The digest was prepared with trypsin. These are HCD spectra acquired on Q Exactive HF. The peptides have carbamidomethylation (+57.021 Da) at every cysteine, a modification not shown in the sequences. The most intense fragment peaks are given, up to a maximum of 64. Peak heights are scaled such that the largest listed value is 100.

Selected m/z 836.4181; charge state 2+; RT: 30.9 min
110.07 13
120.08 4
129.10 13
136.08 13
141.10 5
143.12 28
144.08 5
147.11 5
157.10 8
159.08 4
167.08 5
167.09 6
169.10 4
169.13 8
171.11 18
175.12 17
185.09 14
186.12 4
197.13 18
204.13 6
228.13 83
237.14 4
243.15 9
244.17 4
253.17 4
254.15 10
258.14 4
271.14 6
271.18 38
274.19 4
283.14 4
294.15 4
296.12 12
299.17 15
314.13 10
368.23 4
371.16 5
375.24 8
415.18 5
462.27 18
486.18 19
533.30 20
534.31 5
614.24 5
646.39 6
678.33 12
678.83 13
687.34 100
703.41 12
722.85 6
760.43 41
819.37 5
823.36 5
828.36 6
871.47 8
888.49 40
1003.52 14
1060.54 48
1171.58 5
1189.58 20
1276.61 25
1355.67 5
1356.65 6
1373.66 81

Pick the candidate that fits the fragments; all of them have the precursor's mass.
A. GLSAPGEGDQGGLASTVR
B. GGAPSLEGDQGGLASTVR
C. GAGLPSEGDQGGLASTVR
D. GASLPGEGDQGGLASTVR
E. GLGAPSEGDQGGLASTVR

It is E, GLGAPSEGDQGGLASTVR. In terms of matched b and y ions, the counts are 14 for A, 13 for B, 16 for C, 12 for D and 19 for E.

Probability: 0.99
Peak labels: 687.34 (y14++), 228.13 (b3+), 1373.66 (y14+), 1060.54 (y11+), 760.43 (y8+), 888.49 (y9+), 271.18 (a4+), 143.12 (a2+), 1276.61 (y13+), 533.30 (y5+), 1189.58 (y12+), 486.18 (PSEGD internal), 171.11 (b2+), 462.27 (y4+), 175.12 (y1+), 299.17 (b4+), 185.09 (PS internal), 1003.52 (y10+), 678.83 (y14-NH3++), 296.12 (PSE-H2O internal), 703.41 (y7+), 678.33 (y14-H2O++), 314.13 (PSE internal), 157.10 (PS-CO internal), 375.24 (y3+), 871.47 (y9-NH3+), 722.85 (y15++), 646.39 (y6+), 371.16 (PSEG internal), 1171.58 (y12-H2O+), 141.10 (AP-CO internal), 614.24 (PSEGDQ internal), 169.10 (AP internal), 159.08 (AS internal), 274.19 (y2+)